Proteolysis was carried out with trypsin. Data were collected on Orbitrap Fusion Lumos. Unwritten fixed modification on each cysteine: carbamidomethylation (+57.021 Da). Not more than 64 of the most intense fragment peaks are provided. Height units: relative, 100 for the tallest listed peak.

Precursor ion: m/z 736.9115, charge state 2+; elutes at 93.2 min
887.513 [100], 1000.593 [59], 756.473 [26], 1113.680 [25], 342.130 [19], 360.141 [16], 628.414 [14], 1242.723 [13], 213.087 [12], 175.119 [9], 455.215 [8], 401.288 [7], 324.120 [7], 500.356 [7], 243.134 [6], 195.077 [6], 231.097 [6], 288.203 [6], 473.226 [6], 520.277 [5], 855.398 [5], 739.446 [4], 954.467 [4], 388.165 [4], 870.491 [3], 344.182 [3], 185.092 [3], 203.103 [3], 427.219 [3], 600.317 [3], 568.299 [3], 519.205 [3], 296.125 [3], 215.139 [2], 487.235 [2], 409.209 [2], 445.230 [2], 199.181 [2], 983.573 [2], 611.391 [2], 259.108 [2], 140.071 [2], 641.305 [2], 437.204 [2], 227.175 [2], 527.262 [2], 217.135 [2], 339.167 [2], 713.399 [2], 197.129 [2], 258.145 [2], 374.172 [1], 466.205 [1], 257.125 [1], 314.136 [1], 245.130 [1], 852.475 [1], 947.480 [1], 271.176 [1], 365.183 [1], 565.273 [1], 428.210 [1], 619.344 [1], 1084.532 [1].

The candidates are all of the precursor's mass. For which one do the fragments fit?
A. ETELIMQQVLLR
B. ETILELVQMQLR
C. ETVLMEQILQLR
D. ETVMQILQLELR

The answer is A, ETELIMQQVLLR. Compare the matched b and y ions: 13 for A, 6 for B, 4 for C and 4 for D.

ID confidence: firm, 99%
Labelled peaks:
y1	175.119
y2	288.203
y3	401.288
y4	500.356
y5	628.414
y6	756.473
y7	887.513
y8	1000.593
y9	1113.680
y10	1242.723
b2	231.097
b3	360.141
b4	473.226
y2-NH3	271.176
y5-NH3	611.391
y6-NH3	739.446
y7-NH3	870.491
y8-NH3	983.573
b2-H2O	213.087
b3-H2O	342.130
b4-H2O	455.215
b5-H2O	568.299
a2	203.103
a4	445.230
internal LI-CO	199.181
internal EL-CO	215.139
internal IM-CO	217.135
internal LI	227.175
internal EL	243.134
internal IM	245.130
internal QQ	257.125
internal TEL	344.182
internal MQQ	388.165
internal MQQV	487.235